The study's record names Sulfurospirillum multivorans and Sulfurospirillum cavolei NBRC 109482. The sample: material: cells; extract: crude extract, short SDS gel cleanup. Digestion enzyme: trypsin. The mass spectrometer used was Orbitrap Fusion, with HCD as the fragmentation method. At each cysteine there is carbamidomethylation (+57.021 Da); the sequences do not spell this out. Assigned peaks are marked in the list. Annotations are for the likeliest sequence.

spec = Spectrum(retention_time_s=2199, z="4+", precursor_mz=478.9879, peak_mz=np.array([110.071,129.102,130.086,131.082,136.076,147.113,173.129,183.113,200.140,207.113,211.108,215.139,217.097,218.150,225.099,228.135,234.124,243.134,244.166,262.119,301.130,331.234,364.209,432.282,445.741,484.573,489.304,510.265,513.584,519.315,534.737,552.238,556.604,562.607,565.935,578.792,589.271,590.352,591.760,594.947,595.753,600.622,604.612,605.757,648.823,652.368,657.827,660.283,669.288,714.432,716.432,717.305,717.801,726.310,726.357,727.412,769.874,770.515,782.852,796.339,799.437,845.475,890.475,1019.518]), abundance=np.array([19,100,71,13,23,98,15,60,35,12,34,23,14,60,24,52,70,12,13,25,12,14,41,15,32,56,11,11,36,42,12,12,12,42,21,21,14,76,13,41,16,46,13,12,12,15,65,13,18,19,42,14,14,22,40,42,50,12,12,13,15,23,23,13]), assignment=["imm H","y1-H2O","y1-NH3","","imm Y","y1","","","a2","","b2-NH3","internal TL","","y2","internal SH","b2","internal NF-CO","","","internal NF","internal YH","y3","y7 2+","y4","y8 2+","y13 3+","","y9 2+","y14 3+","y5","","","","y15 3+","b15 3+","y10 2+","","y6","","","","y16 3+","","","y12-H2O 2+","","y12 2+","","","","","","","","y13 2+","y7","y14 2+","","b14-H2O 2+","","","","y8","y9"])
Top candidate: LNFSHGTHEYHASTLAK (99%)
Mods: none
Molecular formula: C85H125N25O26
Calculated monoisotopic mass: 1911.9228 Da
Share of listed intensity explained: 73%
Organism: Sulfurospirillum multivorans
Neutral mass: 1911.922 Da